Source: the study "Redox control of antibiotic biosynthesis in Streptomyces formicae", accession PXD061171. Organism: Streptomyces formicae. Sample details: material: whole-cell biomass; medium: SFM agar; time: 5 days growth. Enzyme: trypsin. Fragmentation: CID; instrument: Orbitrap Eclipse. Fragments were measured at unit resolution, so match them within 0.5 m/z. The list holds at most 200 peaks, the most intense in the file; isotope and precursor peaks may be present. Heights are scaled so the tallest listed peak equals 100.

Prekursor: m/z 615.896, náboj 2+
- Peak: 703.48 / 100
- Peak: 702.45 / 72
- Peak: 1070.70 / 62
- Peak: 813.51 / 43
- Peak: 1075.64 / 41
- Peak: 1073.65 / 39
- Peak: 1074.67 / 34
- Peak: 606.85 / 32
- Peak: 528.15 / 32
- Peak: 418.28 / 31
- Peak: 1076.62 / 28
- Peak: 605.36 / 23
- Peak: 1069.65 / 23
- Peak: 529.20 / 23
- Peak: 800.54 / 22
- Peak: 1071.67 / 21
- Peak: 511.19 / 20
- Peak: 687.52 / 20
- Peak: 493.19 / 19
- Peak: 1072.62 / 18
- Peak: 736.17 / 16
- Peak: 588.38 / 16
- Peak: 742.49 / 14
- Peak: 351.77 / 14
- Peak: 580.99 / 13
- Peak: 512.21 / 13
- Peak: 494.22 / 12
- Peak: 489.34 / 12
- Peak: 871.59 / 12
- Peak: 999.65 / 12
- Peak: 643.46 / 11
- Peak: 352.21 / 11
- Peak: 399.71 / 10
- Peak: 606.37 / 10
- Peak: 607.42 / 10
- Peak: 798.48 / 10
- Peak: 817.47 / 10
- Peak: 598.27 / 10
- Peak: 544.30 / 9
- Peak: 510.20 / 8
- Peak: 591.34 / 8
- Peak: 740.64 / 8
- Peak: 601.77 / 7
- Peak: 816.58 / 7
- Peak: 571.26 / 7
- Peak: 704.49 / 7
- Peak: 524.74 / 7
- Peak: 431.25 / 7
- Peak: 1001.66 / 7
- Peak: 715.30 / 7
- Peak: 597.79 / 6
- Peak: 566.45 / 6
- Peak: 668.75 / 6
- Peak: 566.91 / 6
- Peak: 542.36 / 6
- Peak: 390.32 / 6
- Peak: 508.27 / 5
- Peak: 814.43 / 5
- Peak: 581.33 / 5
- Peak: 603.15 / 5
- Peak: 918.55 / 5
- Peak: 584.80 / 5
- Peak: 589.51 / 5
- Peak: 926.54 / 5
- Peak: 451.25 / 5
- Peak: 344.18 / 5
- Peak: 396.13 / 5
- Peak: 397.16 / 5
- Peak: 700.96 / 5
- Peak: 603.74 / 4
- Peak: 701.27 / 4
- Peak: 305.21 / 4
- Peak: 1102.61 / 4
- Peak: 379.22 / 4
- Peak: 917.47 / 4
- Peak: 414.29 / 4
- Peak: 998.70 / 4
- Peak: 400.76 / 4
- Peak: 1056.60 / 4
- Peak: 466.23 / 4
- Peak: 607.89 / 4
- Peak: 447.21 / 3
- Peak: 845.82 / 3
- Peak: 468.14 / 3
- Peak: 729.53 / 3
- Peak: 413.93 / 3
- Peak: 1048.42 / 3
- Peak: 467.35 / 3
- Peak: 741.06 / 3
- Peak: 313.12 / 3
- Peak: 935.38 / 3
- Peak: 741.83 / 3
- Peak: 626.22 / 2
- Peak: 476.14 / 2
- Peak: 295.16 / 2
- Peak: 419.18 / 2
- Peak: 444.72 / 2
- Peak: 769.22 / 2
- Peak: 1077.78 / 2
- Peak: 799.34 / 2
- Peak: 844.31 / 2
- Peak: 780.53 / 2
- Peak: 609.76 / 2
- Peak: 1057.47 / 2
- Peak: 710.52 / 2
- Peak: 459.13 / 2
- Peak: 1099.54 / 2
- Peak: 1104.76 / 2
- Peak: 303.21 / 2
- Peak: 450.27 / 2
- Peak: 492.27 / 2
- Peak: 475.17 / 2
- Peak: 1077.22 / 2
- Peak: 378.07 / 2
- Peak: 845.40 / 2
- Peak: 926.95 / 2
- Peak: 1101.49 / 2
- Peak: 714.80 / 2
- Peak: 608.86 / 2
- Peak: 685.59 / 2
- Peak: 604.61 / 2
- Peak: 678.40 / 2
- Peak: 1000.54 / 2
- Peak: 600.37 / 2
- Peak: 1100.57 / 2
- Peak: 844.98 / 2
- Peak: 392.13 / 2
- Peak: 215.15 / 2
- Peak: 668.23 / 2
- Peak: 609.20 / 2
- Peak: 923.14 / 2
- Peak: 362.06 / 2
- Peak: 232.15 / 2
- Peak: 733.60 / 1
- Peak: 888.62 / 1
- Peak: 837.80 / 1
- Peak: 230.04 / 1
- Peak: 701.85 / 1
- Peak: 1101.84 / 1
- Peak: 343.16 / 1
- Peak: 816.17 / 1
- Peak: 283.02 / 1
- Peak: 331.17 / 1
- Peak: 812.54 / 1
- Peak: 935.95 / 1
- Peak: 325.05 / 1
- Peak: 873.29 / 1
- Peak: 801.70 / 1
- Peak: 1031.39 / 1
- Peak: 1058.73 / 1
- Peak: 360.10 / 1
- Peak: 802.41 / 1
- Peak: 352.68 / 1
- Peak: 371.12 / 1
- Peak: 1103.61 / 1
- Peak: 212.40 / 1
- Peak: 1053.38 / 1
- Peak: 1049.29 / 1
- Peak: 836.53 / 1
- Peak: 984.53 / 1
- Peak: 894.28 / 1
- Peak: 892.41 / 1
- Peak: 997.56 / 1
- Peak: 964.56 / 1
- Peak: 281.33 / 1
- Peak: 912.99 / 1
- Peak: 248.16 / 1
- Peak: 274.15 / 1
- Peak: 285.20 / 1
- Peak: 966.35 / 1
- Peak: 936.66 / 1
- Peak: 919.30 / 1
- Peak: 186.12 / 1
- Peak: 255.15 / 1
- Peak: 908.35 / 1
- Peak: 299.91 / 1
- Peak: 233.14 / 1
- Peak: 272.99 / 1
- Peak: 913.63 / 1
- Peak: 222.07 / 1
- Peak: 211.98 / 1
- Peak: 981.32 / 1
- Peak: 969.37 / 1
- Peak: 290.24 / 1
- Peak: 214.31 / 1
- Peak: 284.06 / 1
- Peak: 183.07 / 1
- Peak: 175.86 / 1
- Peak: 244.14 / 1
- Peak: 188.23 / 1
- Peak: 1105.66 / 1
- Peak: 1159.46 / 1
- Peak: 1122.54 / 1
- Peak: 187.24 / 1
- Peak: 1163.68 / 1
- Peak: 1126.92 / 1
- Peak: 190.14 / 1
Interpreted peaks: 390.32 a1 | 418.28 b1 | 419.18 b1 isotope | 431.25 y4 | 489.34 b2 | 544.30 y5 | 588.38 b3 | 589.51 b3 isotope | 606.85 prec-H2O^2+ | 643.46 y6 | 687.52 b4 | 742.49 y7 | 800.54 b5 | 801.70 b5 isotope | 813.51 y8 | 814.43 y8 isotope | 871.59 b6 | 999.65 b7 | 1000.54 b7 isotope | 1056.60 b8 | 1057.47 b8 isotope
Candidate sequences:
1. [TMTpro]-LAVVIAQGR (confidence 0.99)
Modifications: a TMTpro tag on the N-terminus | Elemental formula: C49[13C]7H100N14[15N]2O14 | Monoisotopic mass: 1229.7780 Da | Explained intensity: 20% | Bond coverage: 8 of 8 | Neutral mass: 1229.777 Da